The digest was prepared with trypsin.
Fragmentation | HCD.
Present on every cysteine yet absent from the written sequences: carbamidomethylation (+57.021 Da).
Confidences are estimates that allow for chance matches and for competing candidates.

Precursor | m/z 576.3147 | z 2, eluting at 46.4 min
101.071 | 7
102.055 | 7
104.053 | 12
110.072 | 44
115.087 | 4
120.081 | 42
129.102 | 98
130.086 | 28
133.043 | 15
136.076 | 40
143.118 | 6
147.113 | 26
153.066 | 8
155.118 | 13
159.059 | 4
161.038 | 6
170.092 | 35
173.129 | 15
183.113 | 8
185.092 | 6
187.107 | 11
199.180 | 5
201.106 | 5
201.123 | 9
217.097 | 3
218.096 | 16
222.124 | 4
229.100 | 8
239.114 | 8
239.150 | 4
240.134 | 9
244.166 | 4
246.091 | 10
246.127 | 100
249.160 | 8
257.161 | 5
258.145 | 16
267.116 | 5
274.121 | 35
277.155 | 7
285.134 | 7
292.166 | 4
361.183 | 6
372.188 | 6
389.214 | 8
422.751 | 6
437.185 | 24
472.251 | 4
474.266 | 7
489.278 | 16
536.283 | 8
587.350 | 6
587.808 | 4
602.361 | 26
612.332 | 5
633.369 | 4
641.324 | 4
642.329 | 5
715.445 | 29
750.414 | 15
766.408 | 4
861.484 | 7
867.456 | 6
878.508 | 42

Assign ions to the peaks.
y1: 147.113
y4: 489.278
y5: 602.361
y6: 715.445
y7: 878.508
b2: 274.121
b3: 437.185
y1-H2O: 129.102
y1-NH3: 130.086
y2-H2O: 258.145
y4-NH3: 472.251
y7-NH3: 861.484
a1: 133.043
a2: 246.127
LY-CO internal: 249.160
LY internal: 277.155
imm(E): 102.055
imm(Y): 136.076

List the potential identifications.
CLYLIGREK
Estimated confidence: high

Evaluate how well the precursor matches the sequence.
The m/z calculates to 576.3157, so the error is -1.8 ppm.